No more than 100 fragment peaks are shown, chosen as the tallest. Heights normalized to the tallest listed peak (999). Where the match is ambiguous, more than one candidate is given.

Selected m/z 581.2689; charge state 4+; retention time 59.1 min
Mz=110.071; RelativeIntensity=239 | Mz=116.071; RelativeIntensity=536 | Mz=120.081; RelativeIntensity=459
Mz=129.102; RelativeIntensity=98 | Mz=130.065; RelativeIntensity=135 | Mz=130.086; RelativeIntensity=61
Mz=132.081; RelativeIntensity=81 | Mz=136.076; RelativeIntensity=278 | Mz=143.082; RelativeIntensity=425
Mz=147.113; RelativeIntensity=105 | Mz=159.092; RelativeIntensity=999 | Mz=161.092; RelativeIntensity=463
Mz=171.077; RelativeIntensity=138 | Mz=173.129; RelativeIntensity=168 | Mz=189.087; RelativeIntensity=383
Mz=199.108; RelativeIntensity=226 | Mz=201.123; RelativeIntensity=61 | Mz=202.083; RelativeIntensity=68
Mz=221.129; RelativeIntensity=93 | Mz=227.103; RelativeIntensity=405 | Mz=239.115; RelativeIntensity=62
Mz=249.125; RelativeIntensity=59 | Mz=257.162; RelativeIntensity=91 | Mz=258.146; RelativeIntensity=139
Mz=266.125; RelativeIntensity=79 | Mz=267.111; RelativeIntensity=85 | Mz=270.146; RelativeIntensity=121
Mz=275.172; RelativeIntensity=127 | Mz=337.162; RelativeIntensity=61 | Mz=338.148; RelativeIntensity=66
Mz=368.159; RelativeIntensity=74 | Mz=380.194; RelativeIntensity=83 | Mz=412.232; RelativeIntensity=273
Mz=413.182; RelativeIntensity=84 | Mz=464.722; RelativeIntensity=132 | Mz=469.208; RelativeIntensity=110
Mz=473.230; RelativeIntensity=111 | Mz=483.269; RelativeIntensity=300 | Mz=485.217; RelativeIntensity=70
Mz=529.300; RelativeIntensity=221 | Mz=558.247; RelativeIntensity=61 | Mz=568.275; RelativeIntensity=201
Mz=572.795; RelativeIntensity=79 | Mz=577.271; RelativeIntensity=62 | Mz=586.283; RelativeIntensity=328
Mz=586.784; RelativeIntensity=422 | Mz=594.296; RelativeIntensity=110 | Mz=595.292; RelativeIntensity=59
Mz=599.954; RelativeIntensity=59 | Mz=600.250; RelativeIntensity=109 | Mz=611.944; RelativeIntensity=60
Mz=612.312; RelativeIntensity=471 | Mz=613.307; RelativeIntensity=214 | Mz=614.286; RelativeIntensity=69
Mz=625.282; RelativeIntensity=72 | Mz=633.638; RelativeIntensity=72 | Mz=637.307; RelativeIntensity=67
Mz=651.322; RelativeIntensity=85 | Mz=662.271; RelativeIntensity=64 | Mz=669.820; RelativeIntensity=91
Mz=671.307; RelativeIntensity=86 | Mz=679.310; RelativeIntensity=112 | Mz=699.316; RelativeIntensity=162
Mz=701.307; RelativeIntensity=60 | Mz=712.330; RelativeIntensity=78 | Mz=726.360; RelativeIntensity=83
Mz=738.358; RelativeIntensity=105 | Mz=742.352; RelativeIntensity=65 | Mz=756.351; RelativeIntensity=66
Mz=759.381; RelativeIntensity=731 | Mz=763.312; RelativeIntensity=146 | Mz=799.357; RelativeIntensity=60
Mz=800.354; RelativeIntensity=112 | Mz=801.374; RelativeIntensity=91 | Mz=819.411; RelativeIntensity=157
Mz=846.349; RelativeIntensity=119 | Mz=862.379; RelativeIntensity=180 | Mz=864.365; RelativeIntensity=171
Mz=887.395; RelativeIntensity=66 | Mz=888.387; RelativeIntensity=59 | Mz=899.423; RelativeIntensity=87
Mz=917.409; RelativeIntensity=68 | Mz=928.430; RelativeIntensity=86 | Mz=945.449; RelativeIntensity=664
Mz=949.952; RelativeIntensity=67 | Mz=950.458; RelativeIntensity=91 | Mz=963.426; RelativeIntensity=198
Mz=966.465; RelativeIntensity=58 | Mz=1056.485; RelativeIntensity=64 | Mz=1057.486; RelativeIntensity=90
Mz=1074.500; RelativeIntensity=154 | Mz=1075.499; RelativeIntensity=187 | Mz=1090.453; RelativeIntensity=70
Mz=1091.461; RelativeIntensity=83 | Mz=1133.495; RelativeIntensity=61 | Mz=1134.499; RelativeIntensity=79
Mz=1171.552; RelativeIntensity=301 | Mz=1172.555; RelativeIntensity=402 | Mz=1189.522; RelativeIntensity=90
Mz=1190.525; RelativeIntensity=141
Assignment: STVTTHEMYTPEWFEAHQK
Probability correct: 0.99
Monoisotopic mass: 2321.0423 Da
Bond coverage: 12 of 18
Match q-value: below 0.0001
Fragment assignments:
m/z 110.071: imm. H
m/z 120.081: imm. F
m/z 129.102: y(1)-H2O
m/z 130.086: y(1)-NH3
m/z 136.076: imm. Y
m/z 147.113: y(1)
m/z 159.092: imm. W
m/z 161.092: a(2)
m/z 171.077: b(2)-H2O
m/z 173.129: int TV-CO
m/z 189.087: b(2)
m/z 199.108: int TP
m/z 201.123: int TV
m/z 227.103: int PE
m/z 239.115: int TH
m/z 257.162: y(2)-H2O
m/z 258.146: y(2)-NH3
m/z 266.125: int HQ
m/z 267.111: int HE
m/z 270.146: b(3)-H2O
m/z 275.172: y(2)
m/z 337.162: int AHQ
m/z 338.148: int EAH
m/z 368.159: int THE
m/z 380.194: y(6)(2+)
m/z 412.232: y(3)
m/z 413.182: int PEW
m/z 464.722: y(7)-NH3(2+)
m/z 469.208: int TTHE
m/z 473.230: y(7)(2+)
m/z 483.269: y(4)
m/z 485.217: int FEAH
m/z 577.271: y(9)-H2O(2+)
m/z 586.283: y(9)(2+)
m/z 586.784: y(9)(2+) 13C
m/z 594.296: y(5)-H2O
m/z 595.292: y(5)-NH3
m/z 612.312: y(5)
m/z 742.352: y(6)-NH3
m/z 756.351: b(7)
m/z 759.381: y(6)
m/z 887.395: b(8)
m/z 928.430: y(7)-NH3
m/z 945.449: y(7)
m/z 1056.485: y(8)-H2O
m/z 1057.486: y(8)-NH3
m/z 1074.500: y(8)
m/z 1075.499: y(8) 13C
m/z 1133.495: b(10)-H2O
m/z 1134.499: b(10)-H2O 13C
m/z 1171.552: y(9)
m/z 1172.555: y(9) 13C

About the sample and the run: Origin (species): Toxoplasma gondii ME49. Cleavage enzyme: trypsin. Note that the instrument was Orbitrap Eclipse.